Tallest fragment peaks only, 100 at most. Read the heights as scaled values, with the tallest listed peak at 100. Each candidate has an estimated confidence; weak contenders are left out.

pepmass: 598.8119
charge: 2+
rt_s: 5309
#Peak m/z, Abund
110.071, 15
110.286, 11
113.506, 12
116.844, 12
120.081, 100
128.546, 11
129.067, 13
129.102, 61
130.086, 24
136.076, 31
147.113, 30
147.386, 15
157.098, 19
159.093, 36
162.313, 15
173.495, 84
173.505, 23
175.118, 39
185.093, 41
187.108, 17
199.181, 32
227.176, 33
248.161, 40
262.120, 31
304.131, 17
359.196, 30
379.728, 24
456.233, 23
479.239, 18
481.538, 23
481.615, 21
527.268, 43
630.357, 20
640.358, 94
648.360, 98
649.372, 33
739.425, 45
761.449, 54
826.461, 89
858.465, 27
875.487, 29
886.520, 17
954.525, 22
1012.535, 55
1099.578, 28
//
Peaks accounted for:
110.071 imm. H
157.098 a2
159.093 imm. W
175.118 y1
185.093 b2
456.233 y4
527.268 y5
640.358 y6
739.425 y7
826.461 y8
1012.535 y9
1099.578 y10
Peptide: PSWSVLAGHSR
How sure: very high, 99%
Elemental formula: C53H81N17O15; Calculated mass: 1195.6098 Da; Precursor mass error: -0.5 ppm; Protein match: Talin-1 (TLN1, Q9Y490); Location: 1628-1638; Precursor neutral mass: 1195.609 Da; Peptide ends: one end was not made by the enzyme; Stretches of unproven order: G8-S10

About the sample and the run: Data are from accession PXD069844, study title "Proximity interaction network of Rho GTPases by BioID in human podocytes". Sample species: Homo sapiens. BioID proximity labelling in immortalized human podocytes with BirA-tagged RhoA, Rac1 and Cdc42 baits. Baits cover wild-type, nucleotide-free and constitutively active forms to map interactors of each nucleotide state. Sample conditions: material: immortalized podocytes, streptavidin pulldown; treatment: BioID bait Rac1; genotype: wild type. Proteins were digested with trypsin. The instrument was Orbitrap Fusion.